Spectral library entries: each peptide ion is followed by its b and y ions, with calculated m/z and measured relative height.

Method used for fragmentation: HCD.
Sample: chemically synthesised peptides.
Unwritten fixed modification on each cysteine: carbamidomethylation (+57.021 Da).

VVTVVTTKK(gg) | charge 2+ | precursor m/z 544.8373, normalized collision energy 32
199.144  519 "b2" | 261.156  140 "y1" | 300.192  360 "b3" | 345.711  30 "y5²⁺" | 389.251  260 "y2" |
399.260  100 "b4" | 445.769  20 "y7²⁺" | 490.298  290 "y3" | 498.329  10 "b5" | 591.346  669 "y4" |
690.414  999 "y5" | 789.483  290 "y6" | 890.531  799 "y7" | 989.599  40 "y8"

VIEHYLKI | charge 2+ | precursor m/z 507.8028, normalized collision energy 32
132.102  729 "y1" | 213.160  519 "b2" | 260.197  609 "y2" | 337.205  180 "y5²⁺" | 342.202  50 "b3" |
373.281  170 "y3" | 401.727  210 "y6²⁺" | 458.269  310 "y7²⁺" | 479.261  430 "b4" | 536.344  320 "y4" |
642.325  879 "b5" | 673.403  460 "y5" | 755.409  639 "b6" | 802.446  999 "y6" | 915.530  300 "y7"

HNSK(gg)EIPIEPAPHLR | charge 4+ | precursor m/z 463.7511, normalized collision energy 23
252.109  20 "b2" | 261.661  30 "y4²⁺" | 291.143  20 "b4²⁺" | 343.866  400 "y9³⁺" | 345.706  70 "y6²⁺" |
355.664  80 "b5²⁺" | 381.561  20 "y10³⁺" | 410.227  30 "y7²⁺" | 412.206  350 "b6²⁺" | 460.733  30 "b7²⁺" |
466.769  20 "y8²⁺" | 515.296  999 "y9²⁺" | 517.275  20 "b8²⁺" | 522.315  60 "y4" | 571.838  50 "y10²⁺" |
581.279  20 "b4" | 581.796  50 "b9²⁺" | 593.352  10 "y5" | 690.405  250 "y6" | 710.322  120 "b5" |
819.447  110 "y7" | 823.406  120 "b6" | 932.531  20 "y8"

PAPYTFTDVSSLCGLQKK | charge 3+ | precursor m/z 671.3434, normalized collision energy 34
147.113  250 "y1" | 169.097  919 "b2" | 266.150  90 "b3" | 275.208  260 "y2" | 287.190  20 "y5²⁺" |
367.205  120 "y6²⁺" | 403.266  180 "y3" | 423.747  100 "y7²⁺" | 429.213  100 "b4" | 467.263  120 "y8²⁺" |
510.779  230 "y9²⁺" | 516.350  80 "y4" | 530.261  130 "b5" | 560.313  160 "y10²⁺" | 573.372  519 "y5" |
617.827  110 "y11²⁺" | 668.350  310 "y12²⁺" | 677.329  110 "b6" | 733.403  909 "y6" | 741.885  350 "y13²⁺" |
778.377  60 "b7" | 792.409  589 "y14²⁺" | 846.487  320 "y7" | 873.940  400 "y15²⁺" | 893.404  350 "b8" |
922.467  460 "y16²⁺" | 933.519  500 "y8" | 957.985  60 "y17²⁺" | 992.472  40 "b9" | 1020.551  999 "y9" |
1119.619  260 "y10" | 1166.536  20 "b11" | 1234.646  290 "y11" | 1335.694  340 "y12" | 1482.762  160 "y13" |
1583.810  130 "y14" | 1746.873  20 "y15"

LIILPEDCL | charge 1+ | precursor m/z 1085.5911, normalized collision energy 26
227.175  70 "b2" | 340.259  190 "b3" | 407.159  30 "y3" | 453.344  60 "b4" | 633.255  999 "y5" |
746.339  230 "y6" | 794.466  10 "b7" | 859.423  30 "y7" | 954.496  30 "b8"

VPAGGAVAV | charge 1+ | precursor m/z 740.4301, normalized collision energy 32
189.123  20 "y2" | 197.128  100 "b2" | 268.166  50 "b3" | 288.192  10 "y3" | 325.187  50 "b4" |
382.208  100 "b5" | 453.246  999 "b6" | 552.314  340 "b7" | 623.351  160 "b8" | 641.362  160 "y8"

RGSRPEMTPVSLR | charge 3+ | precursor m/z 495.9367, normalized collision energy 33
175.119  999 "y1" | 229.135  333 "b4²⁺" | 286.182  333 "y5²⁺" | 342.183  500 "b6²⁺" | 458.227  333 "b8²⁺" |
556.287  333 "b10²⁺" | 571.356  999 "y5" | 599.803  833 "b11²⁺" | 656.346  333 "b12²⁺" | 665.351  500 "y12²⁺" |
803.444  333 "y7" | 1029.540  166 "y9"

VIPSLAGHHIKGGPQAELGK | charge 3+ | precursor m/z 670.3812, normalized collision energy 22
213.160  216 "b2" | 714.889  54 "y14²⁺" | 750.408  54 "y15²⁺" | 850.466  27 "y17²⁺" | 898.992  999 "y18²⁺"